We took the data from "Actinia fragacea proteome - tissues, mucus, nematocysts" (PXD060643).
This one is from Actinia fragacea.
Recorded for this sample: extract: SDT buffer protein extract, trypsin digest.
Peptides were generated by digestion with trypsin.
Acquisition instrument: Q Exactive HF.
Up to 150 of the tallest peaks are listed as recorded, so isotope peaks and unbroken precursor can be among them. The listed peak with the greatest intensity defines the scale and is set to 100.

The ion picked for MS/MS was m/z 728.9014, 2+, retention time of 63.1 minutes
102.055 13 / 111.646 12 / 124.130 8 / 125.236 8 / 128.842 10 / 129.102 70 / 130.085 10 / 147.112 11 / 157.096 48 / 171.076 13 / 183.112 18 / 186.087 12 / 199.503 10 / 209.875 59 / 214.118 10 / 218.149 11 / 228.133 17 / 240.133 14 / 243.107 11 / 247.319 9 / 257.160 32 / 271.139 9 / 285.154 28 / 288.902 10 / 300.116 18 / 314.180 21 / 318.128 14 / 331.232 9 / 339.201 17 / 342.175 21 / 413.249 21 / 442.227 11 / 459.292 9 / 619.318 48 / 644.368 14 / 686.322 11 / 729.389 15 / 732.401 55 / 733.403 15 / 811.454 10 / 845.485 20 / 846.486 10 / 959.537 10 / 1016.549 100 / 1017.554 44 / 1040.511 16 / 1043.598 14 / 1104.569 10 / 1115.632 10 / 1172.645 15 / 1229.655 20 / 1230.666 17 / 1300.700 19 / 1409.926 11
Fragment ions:
147.112	y1+ +K
218.149	y2+ +A
331.232	y3+ +L
459.292	y4+ +Q
619.318	y5+ +C(cam)
732.401	y6+ +L
845.485	y7+ +L
959.537	y8+ +N
1016.549	y9+ +G
1115.632	y10+ +V
1172.645	y11+ +G
1229.655	y12+ +G
1300.700	y13+ +A
157.096	b2+ +GV
228.133	b3+ +A
285.154	b4+ +G
342.175	b5+ +G
130.085	y1-NH3+
129.102	a2+
257.160	a4+
314.180	a5+
186.087	internal AGG
214.118	internal GGV
271.139	internal VGN
733.403	y6+ isotope
846.486	y7+ isotope
1017.554	y9+ isotope
1230.666	y12+ isotope
Candidates: {"GVAGGVGNLLC(cam)QLAK": "very strong, 99%"}
Modifications: carbamidomethylation on C11; Chemical formula: C62H109N19O19S; Theoretical neutral mass: 1455.7868 Da; Backbone bonds with an ion: 13 of 14; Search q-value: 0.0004; Protein match: Uncharacterized protein LOC116307088 (LOC116307088, A0A6P8J0U0); Location: 178-192; Neutral mass: 1455.788 Da; Cleavage: one end was not made by the enzyme